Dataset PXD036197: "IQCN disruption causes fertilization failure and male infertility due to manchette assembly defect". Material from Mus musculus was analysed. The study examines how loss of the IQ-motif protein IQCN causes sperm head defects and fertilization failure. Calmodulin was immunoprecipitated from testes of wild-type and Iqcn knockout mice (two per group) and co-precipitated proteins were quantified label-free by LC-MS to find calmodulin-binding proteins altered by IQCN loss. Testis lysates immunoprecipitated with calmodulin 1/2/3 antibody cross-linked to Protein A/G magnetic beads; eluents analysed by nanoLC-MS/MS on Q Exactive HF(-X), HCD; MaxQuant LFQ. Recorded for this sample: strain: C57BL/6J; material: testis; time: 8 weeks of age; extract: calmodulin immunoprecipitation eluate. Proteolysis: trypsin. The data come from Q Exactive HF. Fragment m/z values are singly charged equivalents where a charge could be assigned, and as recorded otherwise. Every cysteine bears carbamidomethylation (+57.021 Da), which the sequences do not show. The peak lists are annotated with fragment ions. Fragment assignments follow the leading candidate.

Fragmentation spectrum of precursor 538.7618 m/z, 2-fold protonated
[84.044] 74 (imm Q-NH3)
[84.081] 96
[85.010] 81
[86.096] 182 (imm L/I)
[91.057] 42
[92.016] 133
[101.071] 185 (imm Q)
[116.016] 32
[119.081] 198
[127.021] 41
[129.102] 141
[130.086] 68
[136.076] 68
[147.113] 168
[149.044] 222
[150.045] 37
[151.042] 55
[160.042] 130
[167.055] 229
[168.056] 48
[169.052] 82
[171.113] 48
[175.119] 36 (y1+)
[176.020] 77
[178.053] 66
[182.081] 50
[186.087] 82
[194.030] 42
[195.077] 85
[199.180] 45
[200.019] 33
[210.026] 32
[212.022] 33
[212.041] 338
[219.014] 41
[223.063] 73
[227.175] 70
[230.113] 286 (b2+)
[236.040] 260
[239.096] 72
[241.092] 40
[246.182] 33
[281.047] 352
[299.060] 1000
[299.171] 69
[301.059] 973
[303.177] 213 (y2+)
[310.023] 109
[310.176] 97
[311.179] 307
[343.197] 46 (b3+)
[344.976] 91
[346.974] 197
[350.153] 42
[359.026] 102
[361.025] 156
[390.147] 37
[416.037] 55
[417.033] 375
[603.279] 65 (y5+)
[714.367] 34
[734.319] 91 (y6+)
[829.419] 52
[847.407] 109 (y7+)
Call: TQIMNADQR
P(correct): 0.90
Formula: C42H73N15O16S
Monoisotopic mass: 1075.5080 Da
Mass error: +0.9 ppm
Intensity explained: 15%
Cleavages seen: 5 of 8
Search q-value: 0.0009
Order not fixed by the main ion series: T1-Q2, N5-D7